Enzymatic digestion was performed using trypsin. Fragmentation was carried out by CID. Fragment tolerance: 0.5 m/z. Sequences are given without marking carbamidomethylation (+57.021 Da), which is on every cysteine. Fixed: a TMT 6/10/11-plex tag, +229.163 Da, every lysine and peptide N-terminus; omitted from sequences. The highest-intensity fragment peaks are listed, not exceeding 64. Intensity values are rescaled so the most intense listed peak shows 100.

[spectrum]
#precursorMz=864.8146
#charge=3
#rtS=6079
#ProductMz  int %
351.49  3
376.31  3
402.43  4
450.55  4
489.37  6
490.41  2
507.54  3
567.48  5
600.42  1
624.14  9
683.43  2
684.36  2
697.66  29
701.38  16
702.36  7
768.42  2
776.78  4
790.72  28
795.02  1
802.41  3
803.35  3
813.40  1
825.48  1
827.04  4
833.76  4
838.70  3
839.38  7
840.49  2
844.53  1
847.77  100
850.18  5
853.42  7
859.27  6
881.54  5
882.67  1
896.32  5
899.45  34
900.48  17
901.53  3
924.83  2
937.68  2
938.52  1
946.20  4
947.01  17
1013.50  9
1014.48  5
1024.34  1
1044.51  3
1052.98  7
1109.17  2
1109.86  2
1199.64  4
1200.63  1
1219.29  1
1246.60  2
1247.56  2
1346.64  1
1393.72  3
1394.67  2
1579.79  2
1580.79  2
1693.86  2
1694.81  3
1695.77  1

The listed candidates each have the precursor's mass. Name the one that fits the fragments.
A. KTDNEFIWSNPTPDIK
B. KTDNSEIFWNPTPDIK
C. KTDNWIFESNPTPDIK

Select B (KTDNSEIFWNPTPDIK). Matched fragment ions of the b and y series: 20 for A, 29 for B and 20 for C.

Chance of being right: 0.99
What each peak is: [(376.31, "y1"), (489.37, "y2"), (490.41, "y2 isotope"), (507.54, "y7++"), (567.48, "b6++"), (624.14, "b7++"), (697.66, "b8++"), (701.38, "y4"), (702.36, "y4 isotope"), (790.72, "b9++"), (802.41, "y5"), (847.77, "b10++"), (881.54, "y6-H2O"), (882.67, "y6-H2O isotope"), (899.45, "y6"), (1013.50, "y7"), (1014.48, "y7 isotope"), (1199.64, "y8"), (1200.63, "y8 isotope"), (1346.64, "y9"), (1393.72, "b8"), (1394.67, "b8 isotope"), (1579.79, "b9"), (1580.79, "b9 isotope"), (1693.86, "b10"), (1694.81, "b10 isotope")]